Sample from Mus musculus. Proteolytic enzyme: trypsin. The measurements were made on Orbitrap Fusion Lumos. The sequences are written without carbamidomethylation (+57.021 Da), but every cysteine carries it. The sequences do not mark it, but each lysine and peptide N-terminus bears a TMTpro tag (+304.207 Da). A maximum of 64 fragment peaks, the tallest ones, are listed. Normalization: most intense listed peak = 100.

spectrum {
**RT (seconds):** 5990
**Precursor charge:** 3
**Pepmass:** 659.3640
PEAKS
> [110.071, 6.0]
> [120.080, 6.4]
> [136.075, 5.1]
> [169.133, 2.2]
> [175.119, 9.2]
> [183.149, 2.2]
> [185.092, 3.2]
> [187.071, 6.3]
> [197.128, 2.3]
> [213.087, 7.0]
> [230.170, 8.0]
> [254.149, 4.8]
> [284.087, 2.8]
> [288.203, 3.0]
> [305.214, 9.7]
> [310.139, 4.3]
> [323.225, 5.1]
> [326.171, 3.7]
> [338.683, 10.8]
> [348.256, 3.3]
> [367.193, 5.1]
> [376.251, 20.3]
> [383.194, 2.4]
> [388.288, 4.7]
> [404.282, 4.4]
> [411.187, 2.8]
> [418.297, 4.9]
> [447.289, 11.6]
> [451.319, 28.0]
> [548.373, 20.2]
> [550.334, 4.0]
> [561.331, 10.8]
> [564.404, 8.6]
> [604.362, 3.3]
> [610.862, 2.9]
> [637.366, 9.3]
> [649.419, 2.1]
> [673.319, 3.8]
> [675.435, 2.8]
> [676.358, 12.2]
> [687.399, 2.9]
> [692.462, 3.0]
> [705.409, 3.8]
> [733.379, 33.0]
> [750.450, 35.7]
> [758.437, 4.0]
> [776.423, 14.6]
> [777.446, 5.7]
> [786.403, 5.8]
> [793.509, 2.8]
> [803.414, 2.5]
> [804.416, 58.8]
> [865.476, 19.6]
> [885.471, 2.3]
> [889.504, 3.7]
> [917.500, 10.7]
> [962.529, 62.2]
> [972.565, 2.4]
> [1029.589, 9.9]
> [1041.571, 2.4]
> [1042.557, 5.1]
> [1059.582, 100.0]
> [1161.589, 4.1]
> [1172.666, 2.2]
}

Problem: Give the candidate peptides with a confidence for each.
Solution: AANN(deam)GALPPDLSYIVR
Match probability: 98%

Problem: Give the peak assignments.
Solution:
ion	m/z
y9	1059.58
y8	962.53
b6	804.42
y6	750.45
b5	733.38
b1	376.25
y7	865.48
a6	776.42
b4	676.36
b2	447.29
b3	561.33
b7	917.50
tag ion	305.21
y5	637.37
y1	175.12
int. PD	213.09
b6-H2O	786.40
y9-NH3	1042.56
immonium Y	136.08
int. PPD	310.14
y4	550.33
int. PPDLSY	673.32
a7	889.50
int. PDL	326.17
a1	348.26
int. PD-CO	185.09
y9-H2O	1041.57
y10	1172.67

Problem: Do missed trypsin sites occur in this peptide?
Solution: The peptide contains none.

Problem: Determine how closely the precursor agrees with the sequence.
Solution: Calculated m/z 659.3639 implies an error of +0.1 ppm.

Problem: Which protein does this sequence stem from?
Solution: Cytochrome c1, heme protein, mitochondrial (Cyc1, Q9D0M3), residues 187 to 202.

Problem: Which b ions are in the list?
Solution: b1, b2, b3, b4, b5, b6 and b7.